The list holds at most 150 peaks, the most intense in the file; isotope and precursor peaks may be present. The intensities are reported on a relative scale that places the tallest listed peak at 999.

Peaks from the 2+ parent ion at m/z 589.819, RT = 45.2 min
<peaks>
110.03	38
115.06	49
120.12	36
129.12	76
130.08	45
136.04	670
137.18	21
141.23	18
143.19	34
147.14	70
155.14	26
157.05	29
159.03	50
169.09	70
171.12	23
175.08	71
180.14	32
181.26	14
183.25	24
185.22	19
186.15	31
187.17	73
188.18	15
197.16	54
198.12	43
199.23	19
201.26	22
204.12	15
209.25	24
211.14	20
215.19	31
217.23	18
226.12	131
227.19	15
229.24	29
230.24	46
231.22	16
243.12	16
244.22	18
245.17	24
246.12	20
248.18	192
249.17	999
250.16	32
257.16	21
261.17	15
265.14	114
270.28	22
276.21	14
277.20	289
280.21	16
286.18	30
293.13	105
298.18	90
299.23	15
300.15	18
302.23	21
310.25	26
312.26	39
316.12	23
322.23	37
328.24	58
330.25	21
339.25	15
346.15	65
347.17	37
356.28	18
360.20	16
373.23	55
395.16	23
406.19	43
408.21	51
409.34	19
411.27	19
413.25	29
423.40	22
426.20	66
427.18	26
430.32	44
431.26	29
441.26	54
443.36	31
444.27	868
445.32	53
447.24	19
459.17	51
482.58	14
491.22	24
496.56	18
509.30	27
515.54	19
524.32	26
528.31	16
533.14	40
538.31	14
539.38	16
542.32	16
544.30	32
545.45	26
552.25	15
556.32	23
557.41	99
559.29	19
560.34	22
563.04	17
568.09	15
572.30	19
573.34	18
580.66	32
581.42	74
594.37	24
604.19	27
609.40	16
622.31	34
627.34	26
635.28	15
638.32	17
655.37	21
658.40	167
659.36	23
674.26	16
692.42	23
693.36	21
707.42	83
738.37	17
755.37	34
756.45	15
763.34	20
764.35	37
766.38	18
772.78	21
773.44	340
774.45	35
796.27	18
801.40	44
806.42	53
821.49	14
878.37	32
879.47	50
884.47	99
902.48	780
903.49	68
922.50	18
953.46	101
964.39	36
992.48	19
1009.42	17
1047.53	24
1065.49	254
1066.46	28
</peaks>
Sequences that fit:
* IYEDTLPVTK [99%]
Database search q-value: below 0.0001
Source protein: Uncharacterized protein (SPN3US_0252, G5DEZ5)
Peak assignments:
mz,ion
249.17,a2
444.27,y4
902.48,y8
136.04,Imm-Y
773.44,y7
277.20,b2
1065.49,y9
248.18,y2
658.40,y6
557.41,y5
884.47,y8-H2O
707.42,a6
129.12,y1-H2O
147.14,y1
445.32,y4+i
406.19,b3
774.45,y7+i
622.31,b5
1066.46,y9+i
1047.53,y9-H2O
659.36,y6+i

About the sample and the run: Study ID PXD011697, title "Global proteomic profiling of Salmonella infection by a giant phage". Species: Salmonella phage SPN3US. Sample conditions: material: cells; medium: M9CA medium with glucose. Cleavage enzyme: trypsin. Instrument = Orbitrap Fusion Lumos. The fragment scans are low resolution (about ±0.5 m/z).